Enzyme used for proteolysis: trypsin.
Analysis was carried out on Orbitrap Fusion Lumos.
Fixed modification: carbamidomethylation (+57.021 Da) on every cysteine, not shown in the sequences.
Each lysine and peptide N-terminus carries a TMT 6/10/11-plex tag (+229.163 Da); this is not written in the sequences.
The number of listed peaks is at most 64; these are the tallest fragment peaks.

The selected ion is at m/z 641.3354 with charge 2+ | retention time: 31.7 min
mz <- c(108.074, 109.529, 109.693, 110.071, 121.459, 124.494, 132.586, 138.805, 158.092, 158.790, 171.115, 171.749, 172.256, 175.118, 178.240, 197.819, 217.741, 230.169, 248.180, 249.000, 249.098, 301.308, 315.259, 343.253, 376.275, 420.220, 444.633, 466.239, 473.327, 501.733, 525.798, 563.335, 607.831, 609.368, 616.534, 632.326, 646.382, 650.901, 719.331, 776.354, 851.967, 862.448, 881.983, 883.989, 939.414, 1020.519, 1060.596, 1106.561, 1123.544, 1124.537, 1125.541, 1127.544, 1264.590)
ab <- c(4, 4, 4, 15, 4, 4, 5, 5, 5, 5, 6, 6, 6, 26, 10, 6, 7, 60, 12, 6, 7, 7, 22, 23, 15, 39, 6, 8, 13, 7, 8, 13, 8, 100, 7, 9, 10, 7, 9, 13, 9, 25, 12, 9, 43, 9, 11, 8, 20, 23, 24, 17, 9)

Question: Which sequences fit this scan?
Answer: IYGPSDSASR
Assignment confidence: 0.99

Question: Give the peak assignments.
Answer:
y1	175.12
y4	420.22
y7	719.33
y8	776.35
y9	939.41
b1	343.25
b3	563.34
b6	862.45
b8	1020.52
y1-17	158.09
a1	315.26
precursor-18^2	632.33
cleaved tag	230.17

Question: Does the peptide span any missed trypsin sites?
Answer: It has none.

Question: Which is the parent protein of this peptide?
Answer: PSI domain-containing protein (PLXDC2, A0ABI7XJD0), residues 120 to 129.